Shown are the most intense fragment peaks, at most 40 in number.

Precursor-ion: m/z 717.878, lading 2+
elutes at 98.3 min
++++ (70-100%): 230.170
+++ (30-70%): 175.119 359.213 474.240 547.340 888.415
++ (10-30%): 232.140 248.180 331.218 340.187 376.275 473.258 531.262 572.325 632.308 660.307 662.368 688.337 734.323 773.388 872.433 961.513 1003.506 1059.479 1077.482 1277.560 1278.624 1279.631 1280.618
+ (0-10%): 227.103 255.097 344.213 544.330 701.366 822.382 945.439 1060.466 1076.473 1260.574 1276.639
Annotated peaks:
230.170 → whole tag
547.340 → y3
474.240 → b2
888.415 → b6
359.213 → b1
660.307 → b4
961.513 → y7
376.275 → y1
331.218 → a1
662.368 → y4
632.308 → a4
531.262 → b3
1059.479 → b8
773.388 → b5
945.439 → b7
Call: [TMT6plex]-EDGEIDGNK[TMT6plex] [almost certain]
Modifications: a TMT 6/10/11-plex tag on the N-terminus and a TMT 6/10/11-plex tag on K9
Backbone bonds with an ion: 8 of 8
Taxon: Homo sapiens
Precursor neutral mass: 1433.741 Da
Cleavage: one end was not made by the enzyme

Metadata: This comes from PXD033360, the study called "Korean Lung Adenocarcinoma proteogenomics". Taxonomy: Homo sapiens. Recorded for this sample: material: lung tissue; clinical group: never-smoker lung adenocarcinoma without EGFR or ALK alteration; extract: tryptic peptides, high-pH reversed-phase fraction, global proteome; fraction: 23. enzyme=trypsin. The instrument in this experiment was Q Exactive; ions were fragmented by HCD.